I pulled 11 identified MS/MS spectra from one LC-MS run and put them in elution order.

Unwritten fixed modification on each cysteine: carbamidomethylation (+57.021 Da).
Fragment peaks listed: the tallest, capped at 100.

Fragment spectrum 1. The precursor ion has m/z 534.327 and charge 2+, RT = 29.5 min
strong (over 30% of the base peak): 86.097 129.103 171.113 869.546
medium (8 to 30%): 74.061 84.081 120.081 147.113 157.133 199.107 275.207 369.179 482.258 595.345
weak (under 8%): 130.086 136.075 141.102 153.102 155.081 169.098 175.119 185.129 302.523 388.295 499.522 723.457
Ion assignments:
147.113 → y1
275.207 → y2
388.295 → y3
869.546 → y8
199.107 → b2
129.103 → y1-H2O
130.086 → y1-NH3
74.061 → a1
171.113 → a2
141.102 → internal-PA-CO
169.098 → internal-PA
369.179 → internal-PAAE
482.258 → internal-PAAEL
595.345 → internal-PAAELI
84.081 → immonium K-NH3
86.097 → immonium L/I
Putative peptide: TPPAAELIKK (very likely, 90%)
Modifications: none
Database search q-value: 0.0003
Neutral mass: 1066.639 Da

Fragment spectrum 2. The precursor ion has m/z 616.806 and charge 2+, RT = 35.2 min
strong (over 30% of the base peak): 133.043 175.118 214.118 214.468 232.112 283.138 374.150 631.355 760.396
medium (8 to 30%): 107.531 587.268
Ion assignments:
175.118 → y1
631.355 → y6
760.396 → y7
214.118 → b2
374.150 → b3
133.043 → immonium C(cam)
Putative peptide: VNCVEGITANR (near certain, 99%)
Modifications: only the fixed ones
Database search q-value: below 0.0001
Neutral mass: 1231.597 Da

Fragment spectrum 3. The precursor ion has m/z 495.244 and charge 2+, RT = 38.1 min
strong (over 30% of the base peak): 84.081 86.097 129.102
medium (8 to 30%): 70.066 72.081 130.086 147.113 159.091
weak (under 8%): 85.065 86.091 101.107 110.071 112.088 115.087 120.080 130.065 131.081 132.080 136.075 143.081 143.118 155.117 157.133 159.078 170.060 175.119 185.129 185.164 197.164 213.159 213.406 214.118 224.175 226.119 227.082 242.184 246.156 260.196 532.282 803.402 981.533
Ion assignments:
175.119 → y1
246.156 → y2
532.282 → y5
803.402 → y8
72.081 → immonium V
112.088 → immonium R-NH3
159.091 → immonium W
Putative peptide: WGVDTANAR (very likely, 90%)
Modifications: none
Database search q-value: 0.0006
Neutral mass: 988.473 Da

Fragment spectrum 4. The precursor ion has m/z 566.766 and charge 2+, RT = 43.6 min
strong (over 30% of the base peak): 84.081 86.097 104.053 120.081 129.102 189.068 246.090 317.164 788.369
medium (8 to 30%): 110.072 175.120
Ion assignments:
175.120 → y1
788.369 → y7
189.068 → b2
246.090 → b3
104.053 → immonium M
Putative peptide: MGGVPVDNMGR (very likely, 90%)
Modifications: none
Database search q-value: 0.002
Neutral mass: 1131.517 Da

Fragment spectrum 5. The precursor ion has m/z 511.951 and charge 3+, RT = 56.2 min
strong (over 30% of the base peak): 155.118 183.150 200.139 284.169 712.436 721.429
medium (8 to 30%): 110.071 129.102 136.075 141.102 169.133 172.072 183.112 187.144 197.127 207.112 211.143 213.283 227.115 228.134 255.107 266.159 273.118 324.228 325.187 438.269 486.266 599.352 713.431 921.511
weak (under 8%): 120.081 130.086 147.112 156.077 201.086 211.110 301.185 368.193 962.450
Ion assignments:
147.112 → y1
284.169 → y2
721.429 → y6
921.511 → y8
228.134 → b2
129.102 → y1-H2O
130.086 → y1-NH3
266.159 → y2-H2O
211.110 → b2-NH3
200.139 → a2
255.107 → internal-GNT-H2O
273.118 → internal-GNT
325.187 → internal-PLN
438.269 → internal-PLNI
110.071 → immonium H
Putative peptide: NIGNTIAEPLNIHK (very likely, 90%)
Modifications: none
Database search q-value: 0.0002
Neutral mass: 1532.831 Da

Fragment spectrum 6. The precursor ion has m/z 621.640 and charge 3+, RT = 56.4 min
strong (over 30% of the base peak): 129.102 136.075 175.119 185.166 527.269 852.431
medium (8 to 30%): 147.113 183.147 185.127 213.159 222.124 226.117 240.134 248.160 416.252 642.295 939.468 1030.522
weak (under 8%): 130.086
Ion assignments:
175.119 → y1
527.269 → y4
642.295 → y5
852.431 → y7
939.468 → y8
240.134 → b2-H2O
136.075 → immonium Y
Putative peptide: EKGDYAFLSPIDHTNR (very likely, 90%)
Modifications: none
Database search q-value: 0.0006
Neutral mass: 1861.898 Da

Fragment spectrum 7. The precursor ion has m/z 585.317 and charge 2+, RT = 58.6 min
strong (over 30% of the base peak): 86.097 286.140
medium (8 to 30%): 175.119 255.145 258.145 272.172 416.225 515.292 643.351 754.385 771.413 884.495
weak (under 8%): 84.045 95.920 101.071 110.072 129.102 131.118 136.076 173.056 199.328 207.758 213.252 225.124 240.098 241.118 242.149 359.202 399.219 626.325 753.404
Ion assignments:
175.119 → y1
272.172 → y2
359.202 → y3
416.225 → y4
515.292 → y5
643.351 → y6
771.413 → y7
884.495 → y8
173.056 → b2
286.140 → b3
399.219 → b4
255.145 → y2-NH3
626.325 → y6-NH3
753.404 → y7-H2O
754.385 → y7-NH3
258.145 → a3
242.149 → internal-LQ
84.045 → immonium Q-NH3
86.097 → immonium L/I
101.071 → immonium Q
Putative peptide: DGLLQQVGSPR (near certain, 99%)
Modifications: none
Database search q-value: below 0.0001
Neutral mass: 1168.619 Da

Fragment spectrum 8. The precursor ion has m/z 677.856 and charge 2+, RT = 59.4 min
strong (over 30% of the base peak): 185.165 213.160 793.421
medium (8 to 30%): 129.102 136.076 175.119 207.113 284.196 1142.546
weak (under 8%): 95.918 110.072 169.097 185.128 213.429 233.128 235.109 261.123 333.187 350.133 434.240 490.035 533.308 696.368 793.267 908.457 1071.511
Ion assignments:
175.119 → y1
333.187 → y3
434.240 → y4
533.308 → y5
696.368 → y6
793.421 → y7
908.457 → y8
1071.511 → y9
1142.546 → y10
213.160 → b2
284.196 → b3
185.165 → a2
185.128 → internal-IA
207.113 → internal-AY-CO
233.128 → internal-PY-CO
235.109 → internal-AY
261.123 → internal-PY
350.133 → internal-AYD
136.076 → immonium Y
Putative peptide: VIAYDPYVTSAR (near certain, 99%)
Modifications: none
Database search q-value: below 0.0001
Neutral mass: 1353.697 Da

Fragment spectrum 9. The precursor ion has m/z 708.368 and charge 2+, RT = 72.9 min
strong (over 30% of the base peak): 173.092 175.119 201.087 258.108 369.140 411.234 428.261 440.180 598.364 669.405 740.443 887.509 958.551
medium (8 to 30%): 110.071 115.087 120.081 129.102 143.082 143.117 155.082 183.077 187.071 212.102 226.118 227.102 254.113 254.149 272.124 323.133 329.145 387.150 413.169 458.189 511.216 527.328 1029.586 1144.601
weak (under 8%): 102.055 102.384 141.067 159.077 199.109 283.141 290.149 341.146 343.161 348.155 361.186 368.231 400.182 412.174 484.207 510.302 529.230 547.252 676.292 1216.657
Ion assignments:
175.119 → y1
428.261 → y4
527.328 → y5
598.364 → y6
669.405 → y7
740.443 → y8
887.509 → y9
958.551 → y10
1029.586 → y11
1144.601 → y12
201.087 → b2
272.124 → b3
387.150 → b4
458.189 → b5
529.230 → b6
676.292 → b7
411.234 → y4-NH3
510.302 → y5-NH3
183.077 → b2-H2O
254.113 → b3-H2O
369.140 → b4-H2O
440.180 → b5-H2O
511.216 → b6-H2O
102.055 → a1
173.092 → a2
115.087 → internal-AA-CO
143.082 → internal-AA
155.082 → internal-PG
159.077 → internal-AD-CO
187.071 → internal-AD
254.149 → internal-VPG
258.108 → internal-AAD
290.149 → internal-AAF
329.145 → internal-AADA
361.186 → internal-AAFA
120.081 → immonium F
Putative peptide: EAADAAFAAAVPGVR (near certain, 99%)
Modifications: none
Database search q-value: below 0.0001
Neutral mass: 1414.721 Da

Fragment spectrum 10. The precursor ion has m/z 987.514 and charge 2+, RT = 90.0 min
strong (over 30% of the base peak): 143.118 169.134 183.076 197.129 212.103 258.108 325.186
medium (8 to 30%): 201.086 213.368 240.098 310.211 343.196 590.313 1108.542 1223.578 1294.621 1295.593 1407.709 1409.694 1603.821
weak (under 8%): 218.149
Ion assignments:
218.149 → y2
590.313 → y6
1108.542 → y11
1223.578 → y12
1294.621 → y13
1407.709 → y14
1603.821 → y16
201.086 → b2
258.108 → b3
183.076 → b2-H2O
240.098 → b3-H2O
310.211 → internal-IPV
Putative peptide: EAGIPVIADGGLQYSGDIAK (very likely, 90%)
Modifications: none
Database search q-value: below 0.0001
Neutral mass: 1973.013 Da

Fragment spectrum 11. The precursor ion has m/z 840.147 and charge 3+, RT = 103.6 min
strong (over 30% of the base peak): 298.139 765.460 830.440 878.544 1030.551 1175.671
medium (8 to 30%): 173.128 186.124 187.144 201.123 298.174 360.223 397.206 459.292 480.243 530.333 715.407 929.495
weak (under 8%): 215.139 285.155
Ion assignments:
360.223 → y3
459.292 → y4
530.333 → y5
715.407 → y7
830.440 → y8
929.495 → y9
1030.551 → y10
765.460 → b7
878.544 → b8
1175.671 → b11
173.128 → internal-VT-CO
187.144 → internal-TI-CO
201.123 → internal-VT
215.139 → internal-TI
285.155 → internal-AVN
298.139 → internal-PAE
397.206 → internal-DIPA
Putative peptide: IGRLPIDIPAEVTITVDGQAVNVK (very likely, 90%)
Modifications: none
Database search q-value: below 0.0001
Neutral mass: 2517.419 Da

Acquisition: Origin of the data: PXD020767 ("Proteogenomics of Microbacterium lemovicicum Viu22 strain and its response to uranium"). Species: Microbacterium sp. LEw-1055. Shotgun proteomics of the bacterium Microbacterium lemovicicum Viu22 exposed to 10 µM uranyl nitrate versus an untreated control, sampled at 30 min, 4 h and 24 h. Proteins were identified against a database derived from the strain's complete genome. Sample conditions: strain: Viu22. Cleaved with trypsin. Instrument | Q Exactive HF.